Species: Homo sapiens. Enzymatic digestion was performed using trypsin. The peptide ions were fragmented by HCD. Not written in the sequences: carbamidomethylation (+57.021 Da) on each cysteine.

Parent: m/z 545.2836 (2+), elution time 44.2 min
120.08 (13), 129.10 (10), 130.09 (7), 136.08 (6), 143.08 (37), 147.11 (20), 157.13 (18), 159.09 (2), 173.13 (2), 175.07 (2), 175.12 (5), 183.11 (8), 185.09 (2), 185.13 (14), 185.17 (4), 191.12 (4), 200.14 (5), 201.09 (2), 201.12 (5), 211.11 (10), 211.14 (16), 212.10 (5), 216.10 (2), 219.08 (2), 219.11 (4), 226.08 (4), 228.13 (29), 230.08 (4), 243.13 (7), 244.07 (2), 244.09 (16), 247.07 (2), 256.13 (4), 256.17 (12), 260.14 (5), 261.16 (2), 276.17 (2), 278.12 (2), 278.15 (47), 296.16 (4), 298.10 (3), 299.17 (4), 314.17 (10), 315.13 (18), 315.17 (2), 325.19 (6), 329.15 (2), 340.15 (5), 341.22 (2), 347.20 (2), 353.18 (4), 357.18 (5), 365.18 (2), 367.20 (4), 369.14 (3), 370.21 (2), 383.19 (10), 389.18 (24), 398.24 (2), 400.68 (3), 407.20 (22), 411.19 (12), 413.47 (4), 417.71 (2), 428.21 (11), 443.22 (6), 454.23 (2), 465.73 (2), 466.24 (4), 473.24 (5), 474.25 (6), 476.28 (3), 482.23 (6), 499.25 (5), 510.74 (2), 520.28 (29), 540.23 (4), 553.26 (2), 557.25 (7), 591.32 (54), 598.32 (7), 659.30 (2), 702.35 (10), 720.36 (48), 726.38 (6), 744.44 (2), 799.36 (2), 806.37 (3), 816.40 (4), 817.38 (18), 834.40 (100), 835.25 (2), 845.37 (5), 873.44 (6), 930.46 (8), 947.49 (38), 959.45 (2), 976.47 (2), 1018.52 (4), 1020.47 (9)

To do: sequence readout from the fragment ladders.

At charge 2+, a precursor m/z of 545.2836 gives a neutral mass of 1088.553 Da.

From the C-terminus, the y series, with water plus one proton (19.018) as its origin:
y1 147.11: +128.09 = K
y2 278.15: +131.04 = M
y3 407.20: +129.05 = E
y4 520.28: +113.08 = L/I
y5 591.32: +71.04 = A
y6 720.36: +129.04 = possibly E
y7 834.40: +114.04 = N
y8 947.49: +113.09 = L/I
y9 1018.52: +71.03 = A
Taking the last y ion from MH+ leaves 71.04 = A

Reading the b ions from the N-terminus, with a proton (1.007) as the start:
b2 143.08: +142.07 = possibly A + A
b3 256.17: +113.09 = L/I
b4 370.21: +114.04 = N
b5 499.25: +129.04 = possibly E

Partial sequence: AALN[129.04 Da]ALEMK. Mass does not tell L from I, so L stands for either.

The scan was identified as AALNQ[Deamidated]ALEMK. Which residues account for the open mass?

The gap of 129.04 is Q[Deamidated], calculated 129.043.
The whole peptide comes to 1088.554 Da, against 1088.553 measured.

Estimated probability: 99%
Explained peaks:
y1-H2O: 129.10
y1-NH3: 130.09
b2: 143.08
y1: 147.11
int(AL-CO): 157.13
int(AL): 185.13
int(LN-CO): 200.14
int(Q[Deamidated]A): 201.09
int(NQ[Deamidated]-CO): 216.10
int(LN): 228.13
int(LE): 243.13
int(NQ[Deamidated]): 244.09
b3: 256.17
y2-H2O: 260.14
y2: 278.15
y5 2+: 296.16
int(ALN): 299.17
int(Q[Deamidated]AL): 314.17
int(NQ[Deamidated]A): 315.13
b4-NH3: 353.18
int(LNQ[Deamidated]): 357.18
b4: 370.21
y3-H2O: 389.18
y3: 407.20
y7 2+: 417.71
int(ALNQ[Deamidated]): 428.21
int(Q[Deamidated]ALE): 443.22
y8-NH3 2+: 465.73
y8 2+: 474.25
b5-NH3: 482.23
b5: 499.25
y4: 520.28
b6-NH3: 553.26
y5: 591.32
y6-H2O: 702.35
y6: 720.36
y7-H2O: 816.40
y7-NH3: 817.38
y7: 834.40
y8-NH3: 930.46
y8: 947.49
y9: 1018.52